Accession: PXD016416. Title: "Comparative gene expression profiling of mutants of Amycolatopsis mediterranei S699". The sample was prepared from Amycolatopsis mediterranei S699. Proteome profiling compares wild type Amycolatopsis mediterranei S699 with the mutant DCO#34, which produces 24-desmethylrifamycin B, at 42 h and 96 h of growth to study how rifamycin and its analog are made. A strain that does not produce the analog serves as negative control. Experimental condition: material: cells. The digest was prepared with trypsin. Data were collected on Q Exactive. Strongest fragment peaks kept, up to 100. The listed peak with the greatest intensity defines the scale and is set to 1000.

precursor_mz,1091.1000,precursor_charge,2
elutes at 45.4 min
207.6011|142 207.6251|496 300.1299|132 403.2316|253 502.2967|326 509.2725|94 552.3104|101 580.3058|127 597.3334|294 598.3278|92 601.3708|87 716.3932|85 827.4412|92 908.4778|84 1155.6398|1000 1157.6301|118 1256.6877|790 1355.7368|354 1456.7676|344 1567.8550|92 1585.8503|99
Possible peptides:
* ALINNAQTVTPLTQDVVGQAK [strong, 90%]
Mass error: +2.5 ppm; Matched intensity: 73%; Cleavages seen: 8 of 20; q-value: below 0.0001; Species: Amycolatopsis mediterranei; Measured neutral mass: 2180.185 Da; Order taken from the database: A1-A6, Q7-T8, P11-Q14, G18-K21
Identified fragments: internal NNA = 300.1299; y4 = 403.2316; y5 = 502.2967; b5-NH3 = 509.2725; b6-NH3 = 580.3058; b6 = 597.3334; y6 = 601.3708; y7 = 716.3932; y8-NH3 = 827.4412; b9-NH3 = 908.4778; y11 = 1155.6398; y12 = 1256.6877; y13 = 1355.7368; y15-NH3 = 1567.8550